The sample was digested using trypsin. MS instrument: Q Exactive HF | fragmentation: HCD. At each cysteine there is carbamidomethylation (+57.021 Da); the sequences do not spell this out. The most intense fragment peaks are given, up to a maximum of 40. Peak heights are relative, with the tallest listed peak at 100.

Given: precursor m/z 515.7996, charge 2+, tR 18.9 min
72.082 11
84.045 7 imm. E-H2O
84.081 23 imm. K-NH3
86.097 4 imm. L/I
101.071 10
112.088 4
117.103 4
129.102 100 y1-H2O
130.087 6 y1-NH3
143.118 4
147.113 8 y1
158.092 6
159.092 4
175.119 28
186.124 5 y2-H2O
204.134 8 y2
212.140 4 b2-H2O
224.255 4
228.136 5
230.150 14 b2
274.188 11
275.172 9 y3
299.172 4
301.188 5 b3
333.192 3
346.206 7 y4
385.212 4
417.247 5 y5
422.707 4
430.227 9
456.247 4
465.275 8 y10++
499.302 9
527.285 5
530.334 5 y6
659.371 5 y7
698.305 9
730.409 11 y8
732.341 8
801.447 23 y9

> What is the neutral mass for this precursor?
1029.585 Da, the result of (m/z minus 1.00728) times 2.

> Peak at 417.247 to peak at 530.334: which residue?
The spacing comes out at 113.087. That corresponds to leucine or isoleucine (L/I), residue mass 113.084.

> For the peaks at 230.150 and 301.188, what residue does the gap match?
Gap 71.038: alanine (A), residue mass 71.037.

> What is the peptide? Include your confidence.
TKAAELAAAGK
Confidence: 99%

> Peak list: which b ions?
b2 and b3.

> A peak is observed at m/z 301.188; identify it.
The identity of the m/z 301.188 peak is b3: the first 3 residues (TKA), charge 1+.